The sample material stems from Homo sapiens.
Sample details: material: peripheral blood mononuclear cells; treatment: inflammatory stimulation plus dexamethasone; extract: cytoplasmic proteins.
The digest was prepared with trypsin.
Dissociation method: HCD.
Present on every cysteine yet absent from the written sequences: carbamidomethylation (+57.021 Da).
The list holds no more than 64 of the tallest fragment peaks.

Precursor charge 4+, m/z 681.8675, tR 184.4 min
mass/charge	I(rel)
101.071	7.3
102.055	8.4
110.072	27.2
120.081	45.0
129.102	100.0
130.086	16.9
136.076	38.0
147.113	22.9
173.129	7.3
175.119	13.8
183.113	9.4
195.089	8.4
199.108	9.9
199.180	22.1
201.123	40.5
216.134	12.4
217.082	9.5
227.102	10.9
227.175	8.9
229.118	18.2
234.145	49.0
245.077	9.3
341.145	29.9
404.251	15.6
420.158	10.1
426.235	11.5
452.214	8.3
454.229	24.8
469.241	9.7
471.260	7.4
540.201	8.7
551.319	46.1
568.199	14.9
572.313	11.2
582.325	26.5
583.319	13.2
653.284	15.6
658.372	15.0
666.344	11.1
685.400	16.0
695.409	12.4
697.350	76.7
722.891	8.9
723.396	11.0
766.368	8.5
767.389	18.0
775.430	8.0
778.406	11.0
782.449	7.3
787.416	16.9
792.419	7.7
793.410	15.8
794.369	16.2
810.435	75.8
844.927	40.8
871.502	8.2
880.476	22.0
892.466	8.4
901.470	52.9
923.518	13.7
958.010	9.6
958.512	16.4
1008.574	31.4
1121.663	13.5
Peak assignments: {"129.102": "y_1-H2O", "697.350": "b_6", "810.435": "b_7", "901.470": "y_16^2", "234.145": "y_2", "551.319": "y_5", "120.081": "immonium F", "844.927": "y_15^2", "201.123": "a_2", "1008.574": "y_9", "341.145": "int PEN", "110.072": "immonium H", "454.229": "int PENI", "147.113": "y_1", "199.180": "int IL-CO", "880.476": "y_8", "229.118": "b_2", "767.389": "y_7", "787.416": "y_14^2", "130.086": "y_1-NH3", "958.512": "y_17^2 iso1", "793.410": "b_21^3", "404.251": "y_4", "658.372": "y_12^2", "923.518": "b_8", "1121.663": "y_10", "216.134": "y_2-H2O", "666.344": "y_6", "778.406": "y_14-H2O^2", "723.396": "y_13^2 iso1", "227.102": "int PE", "199.108": "int PE-CO", "469.241": "int KPEN", "958.010": "y_17^2", "217.082": "int TD", "245.077": "int DE", "227.175": "int IL", "722.891": "y_13^2", "195.089": "int GH", "102.055": "immonium E", "892.466": "y_16-H2O^2", "792.419": "b_7-H2O"}
Sequence: DLKPENILLDEEGHIKLTDFGLSK
Match probability: 0.80
Lower-ranked matches: DLKPENILLDEEGHIKITDFGLSK, 0.15
Mass alone cannot separate the I and L versions.